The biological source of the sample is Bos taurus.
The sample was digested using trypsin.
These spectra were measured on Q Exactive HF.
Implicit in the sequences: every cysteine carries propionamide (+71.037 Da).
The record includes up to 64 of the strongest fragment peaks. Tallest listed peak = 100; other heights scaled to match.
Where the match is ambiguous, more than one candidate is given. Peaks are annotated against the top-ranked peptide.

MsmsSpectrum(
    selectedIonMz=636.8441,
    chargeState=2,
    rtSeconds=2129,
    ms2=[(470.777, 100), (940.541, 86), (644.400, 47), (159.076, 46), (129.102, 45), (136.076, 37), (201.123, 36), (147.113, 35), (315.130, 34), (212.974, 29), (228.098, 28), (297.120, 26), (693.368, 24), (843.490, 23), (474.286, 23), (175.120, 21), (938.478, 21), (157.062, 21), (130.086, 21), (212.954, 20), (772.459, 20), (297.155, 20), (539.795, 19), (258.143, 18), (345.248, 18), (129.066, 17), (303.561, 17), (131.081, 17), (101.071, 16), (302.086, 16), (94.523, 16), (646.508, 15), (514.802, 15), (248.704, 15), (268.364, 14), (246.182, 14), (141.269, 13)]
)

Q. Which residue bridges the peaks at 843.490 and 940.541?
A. A difference of 97.051 is observed; it matches proline (P), residue mass 97.053.

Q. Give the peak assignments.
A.
147.113: y(1)
246.182: y(2)
345.248: y(3)
474.286: y(4)
644.400: y(6)
772.459: y(7)
843.490: y(8)
940.541: y(9)
470.777: y(9)++
159.076: b(2)
129.102: y(1)-H2O
130.086: y(1)-NH3
228.098: b(3)-H2O
315.130: b(4)-H2O
131.081: a(2)
297.155: int(PAQ)
101.071: imm Q

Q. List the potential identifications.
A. ASSSPAQAVEVVK
Reliability: 99%
Other contenders: none